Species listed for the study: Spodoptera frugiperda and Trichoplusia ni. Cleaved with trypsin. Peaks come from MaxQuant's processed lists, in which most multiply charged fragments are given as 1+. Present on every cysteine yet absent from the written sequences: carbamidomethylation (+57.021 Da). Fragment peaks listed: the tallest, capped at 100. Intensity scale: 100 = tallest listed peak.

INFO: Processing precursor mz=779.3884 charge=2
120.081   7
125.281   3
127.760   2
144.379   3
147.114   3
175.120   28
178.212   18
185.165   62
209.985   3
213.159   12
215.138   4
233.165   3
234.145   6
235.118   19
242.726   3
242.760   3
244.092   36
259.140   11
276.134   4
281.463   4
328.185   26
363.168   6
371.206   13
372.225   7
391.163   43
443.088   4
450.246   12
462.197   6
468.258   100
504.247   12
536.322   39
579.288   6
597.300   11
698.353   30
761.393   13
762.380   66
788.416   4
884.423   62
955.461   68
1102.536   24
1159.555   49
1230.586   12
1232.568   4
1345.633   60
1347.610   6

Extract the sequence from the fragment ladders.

Precursor m/z = 779.3884, charge = 2+, neutral mass = 1556.762 Da.

y ladder as read from the C-terminus, with water plus a proton (19.018) as the base:
y1 147.114: +128.096 = K
y2 234.145: +87.031 = S
y3 371.206: +137.061 = H
y4 468.258: +97.052 = P
y5 597.300: +129.042 = E
y6 698.353: +101.053 = T
y7 884.423: +186.070 = W
y8 955.461: +71.038 = A
y9 1102.536: +147.075 = F
y10 1159.555: +57.019 = G
y11 1230.586: +71.031 = A
MH+ minus the last y ion: 327.18 = a gap that this step does not resolve

From a start of one proton (1.007), the b ions read from the N-terminal end:
b2 213.159: +212.152 = possibly L/I + V (order not shown)
b3 328.185: +115.026 = D

Result: <gap 212.152>DAGFAWTEPHSK, incomplete where a mass is shown.

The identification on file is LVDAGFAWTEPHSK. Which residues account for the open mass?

212.152: LV, 212.152 by calculation
Whole peptide: calculated 1556.762 Da, measured 1556.762.

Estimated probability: 99%
What each peak is:
y4	468.258
y8	955.461
a2	185.165
y7	884.423
y12	1345.633
y10	1159.555
int(DAGF)	391.163
int(DAG)	244.092
y6	698.353
b3	328.185
y9	1102.536
int(PH)	235.118
y3	371.206
y4-H2O	450.246
b2	213.159
y11	1230.586
y5	597.300
F immonium	120.081
y2	234.145
y5-H2O	579.288
int(AGF)	276.134
y1	147.114